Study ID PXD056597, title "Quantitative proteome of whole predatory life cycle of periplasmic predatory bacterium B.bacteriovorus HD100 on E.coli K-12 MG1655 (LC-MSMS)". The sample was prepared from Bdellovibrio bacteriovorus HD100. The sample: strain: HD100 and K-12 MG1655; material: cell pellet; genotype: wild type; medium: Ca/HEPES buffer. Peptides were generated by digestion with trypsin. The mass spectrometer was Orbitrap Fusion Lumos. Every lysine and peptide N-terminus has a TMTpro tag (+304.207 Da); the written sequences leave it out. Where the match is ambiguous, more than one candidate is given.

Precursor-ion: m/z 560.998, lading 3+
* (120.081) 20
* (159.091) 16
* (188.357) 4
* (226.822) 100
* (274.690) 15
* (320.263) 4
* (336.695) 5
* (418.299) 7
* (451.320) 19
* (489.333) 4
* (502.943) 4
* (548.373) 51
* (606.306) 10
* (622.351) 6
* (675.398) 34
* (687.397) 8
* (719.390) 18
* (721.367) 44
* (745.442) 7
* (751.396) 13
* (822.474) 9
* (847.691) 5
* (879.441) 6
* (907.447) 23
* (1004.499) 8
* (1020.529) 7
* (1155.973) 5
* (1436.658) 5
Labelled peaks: y1 (451.320), y2 (548.373), y2++ (274.690), b4 (721.367), b5 (907.447), b6 (1020.529), Imm-W (159.091)
Assignment: GTEEWLIPK, almost certain
Modifications: only the fixed ones
Elemental formula: C66[13C]14H127N13[15N]4O21
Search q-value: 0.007
Source protein: Adventurous gliding motility protein S (aglS, Q6MPL2)
Order taken from the database: G1-E4